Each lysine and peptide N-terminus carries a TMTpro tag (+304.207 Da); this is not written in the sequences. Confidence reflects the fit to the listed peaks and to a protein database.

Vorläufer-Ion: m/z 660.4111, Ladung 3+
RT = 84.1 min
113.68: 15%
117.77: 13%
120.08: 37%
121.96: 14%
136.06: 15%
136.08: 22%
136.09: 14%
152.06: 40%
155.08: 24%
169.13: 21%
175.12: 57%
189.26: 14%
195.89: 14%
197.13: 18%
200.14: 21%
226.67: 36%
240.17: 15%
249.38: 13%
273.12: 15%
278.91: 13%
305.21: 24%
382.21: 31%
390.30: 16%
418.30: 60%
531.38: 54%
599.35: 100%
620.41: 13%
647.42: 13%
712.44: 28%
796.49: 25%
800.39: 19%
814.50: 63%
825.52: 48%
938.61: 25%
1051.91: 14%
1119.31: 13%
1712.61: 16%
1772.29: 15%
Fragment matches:
155.08 → internal PG
169.13 → internal PV-CO
175.12 → y_1
197.13 → internal PV
273.12 → y_2-NH3
305.21 → intact tag
382.21 → internal PGLN
390.30 → a_1
418.30 → b_1
531.38 → b_2
599.35 → y_5
712.44 → y_6
796.49 → b_5-H2O
814.50 → b_5
825.52 → y_7
938.61 → y_8
Assignment: ILEPGLNILIPVLDR (very strong, 99%)
Modified residues: only the fixed ones
Error: -1.9 ppm
From protein: Stomatin-like protein 2, mitochondrial (STOML2, Q9UJZ1)
Observed mass: 1978.211 Da
Residues whose order the peaks leave open: E3-G5, L6-N7, P11-D14

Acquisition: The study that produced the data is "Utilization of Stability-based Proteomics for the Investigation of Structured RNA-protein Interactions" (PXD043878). The biological material was derived from Homo sapiens. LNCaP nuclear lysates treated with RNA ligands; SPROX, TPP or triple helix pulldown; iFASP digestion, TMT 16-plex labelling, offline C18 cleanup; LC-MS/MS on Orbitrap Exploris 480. Recorded for this sample: strain: LNCaP; material: nuclear lysate. The digesting enzyme was trypsin. MS2 spectra: HCD, acquired on Orbitrap Exploris 480.